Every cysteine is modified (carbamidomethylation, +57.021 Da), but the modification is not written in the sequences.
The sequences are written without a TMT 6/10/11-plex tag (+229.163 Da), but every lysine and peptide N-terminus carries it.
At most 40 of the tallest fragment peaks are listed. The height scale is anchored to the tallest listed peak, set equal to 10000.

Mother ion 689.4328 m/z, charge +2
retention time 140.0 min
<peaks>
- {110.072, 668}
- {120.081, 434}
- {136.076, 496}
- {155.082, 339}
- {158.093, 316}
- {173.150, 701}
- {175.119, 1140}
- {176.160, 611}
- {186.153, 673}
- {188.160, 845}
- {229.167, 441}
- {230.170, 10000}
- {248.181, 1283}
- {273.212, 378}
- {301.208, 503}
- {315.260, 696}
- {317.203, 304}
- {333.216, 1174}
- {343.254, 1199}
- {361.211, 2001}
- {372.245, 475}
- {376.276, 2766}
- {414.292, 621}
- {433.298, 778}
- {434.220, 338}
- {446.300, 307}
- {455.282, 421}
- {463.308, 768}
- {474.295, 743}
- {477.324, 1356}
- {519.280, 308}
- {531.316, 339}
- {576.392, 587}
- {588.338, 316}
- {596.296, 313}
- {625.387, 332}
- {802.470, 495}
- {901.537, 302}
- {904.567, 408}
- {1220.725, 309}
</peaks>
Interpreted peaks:
  376.276 y1
  477.324 y2
  576.392 y3
  904.567 y7
  361.211 b1
  474.295 b2
  531.316 b3
  588.338 b4
  802.470 b6
  901.537 b7
  333.216 a1
  446.300 a2
  230.170 whole tag
Peptide matches:
1) MLGGTLVTK (confidence 0.99)
Modified residues: only the fixed ones
Formula: C56[13C]8H114N12[15N]2O16S
Calculated mass: 1376.8467 Da
Share of listed intensity explained: 57%
Backbone bonds with an ion: 7 of 8
Protein match: Succinate--CoA ligase [ADP-forming] subunit beta, mitochondrial (EMIHUDRAFT_436533, R1C2C0)
Residues: 129-137
Precursor neutral mass: 1376.851 Da
Residues the ladder does not order: T5-L6

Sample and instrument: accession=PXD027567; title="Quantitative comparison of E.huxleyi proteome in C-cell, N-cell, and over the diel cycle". In terms of species, the sample is from Emiliania huxleyi. Protease: trypsin. Mass spectrometer Q Exactive HF, fragmentation HCD.